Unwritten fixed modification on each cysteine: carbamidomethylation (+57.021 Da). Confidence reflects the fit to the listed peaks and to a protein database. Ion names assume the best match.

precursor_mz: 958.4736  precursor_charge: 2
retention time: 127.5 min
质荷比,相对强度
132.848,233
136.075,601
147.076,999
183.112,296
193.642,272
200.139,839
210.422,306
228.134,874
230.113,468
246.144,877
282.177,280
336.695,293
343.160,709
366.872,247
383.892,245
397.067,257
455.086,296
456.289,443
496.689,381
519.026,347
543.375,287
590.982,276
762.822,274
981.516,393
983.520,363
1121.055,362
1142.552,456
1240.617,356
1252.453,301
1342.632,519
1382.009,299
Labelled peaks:
* 147.076 = y1
* 246.144 = y2
* 1240.617 = y11
* 228.134 = b2
* 343.160 = b3
* 1142.552 = b10
* 1342.632 = b12
* 200.139 = a2
* 230.113 = internal-TQ
* 136.075 = Y immonium
Proposed sequence: NIDYVAESIHEAVTQVQ, 90%
Precursor error: +0.2 ppm
Bonds covered: 7 of 16
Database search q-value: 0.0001
From protein: Aspartate aminotransferase (GOT1, A0A671W439)
Position in protein: 394-410
Neutral mass: 1914.933 Da
Order taken from the database: N1-I2, Y4-A6, E7-H10, E11-A12, V13-Q15

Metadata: The specimen is from Sparus aurata. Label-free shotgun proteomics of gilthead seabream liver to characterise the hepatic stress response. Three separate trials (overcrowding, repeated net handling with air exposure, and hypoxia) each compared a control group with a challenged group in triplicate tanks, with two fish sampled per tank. Recorded for this sample: material: liver; trial: overcrowding; time: 54 days. The proteins underwent trypsin digestion. The instrument was Q Exactive.